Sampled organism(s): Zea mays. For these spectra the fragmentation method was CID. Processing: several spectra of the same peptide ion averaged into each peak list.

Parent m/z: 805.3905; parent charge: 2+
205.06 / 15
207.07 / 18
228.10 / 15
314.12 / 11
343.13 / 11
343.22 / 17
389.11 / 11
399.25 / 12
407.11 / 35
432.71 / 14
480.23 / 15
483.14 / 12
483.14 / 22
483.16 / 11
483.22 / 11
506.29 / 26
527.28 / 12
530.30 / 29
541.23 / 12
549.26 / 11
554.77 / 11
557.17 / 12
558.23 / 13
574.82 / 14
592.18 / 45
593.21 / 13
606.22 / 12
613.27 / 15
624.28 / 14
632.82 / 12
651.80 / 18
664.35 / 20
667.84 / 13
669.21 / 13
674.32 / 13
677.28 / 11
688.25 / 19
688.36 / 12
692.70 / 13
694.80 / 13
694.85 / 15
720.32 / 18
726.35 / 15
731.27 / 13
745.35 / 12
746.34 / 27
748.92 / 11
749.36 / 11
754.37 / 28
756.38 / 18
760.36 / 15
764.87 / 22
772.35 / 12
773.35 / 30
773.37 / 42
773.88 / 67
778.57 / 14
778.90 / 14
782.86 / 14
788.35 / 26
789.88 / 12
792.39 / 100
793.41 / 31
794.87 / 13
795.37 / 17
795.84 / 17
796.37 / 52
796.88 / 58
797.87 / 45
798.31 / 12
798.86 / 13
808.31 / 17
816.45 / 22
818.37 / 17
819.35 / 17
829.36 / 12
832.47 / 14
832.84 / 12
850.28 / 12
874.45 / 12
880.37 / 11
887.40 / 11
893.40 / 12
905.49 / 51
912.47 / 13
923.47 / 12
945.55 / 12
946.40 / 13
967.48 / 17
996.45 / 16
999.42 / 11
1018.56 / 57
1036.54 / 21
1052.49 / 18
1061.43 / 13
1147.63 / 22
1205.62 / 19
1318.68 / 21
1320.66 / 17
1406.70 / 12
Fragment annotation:
  664.35 y6
  792.39 y7
  905.49 y8
  1018.56 y9
  1318.68 y12
  205.06 b2
  407.11 b4
  592.18 b6
  818.37 b8
  946.40 b9
  1061.43 b10
  694.85 y13-17^2
  389.11 b4-18
  688.25 b7-17
  773.37 precursor-64^2
  796.37 precursor-18^2
  796.88 precursor-17^2
  773.88 precursor-64^2 13C
Peptide call: M(ox)GSN(deam)GQLIQDTLSTK
Posterior probability: 99%
Molecular formula: C65H112N18O27S
Calculated mass: 1608.7665 Da
Residues whose order the peaks leave open: M1-G2, G5-Q6, T11-K15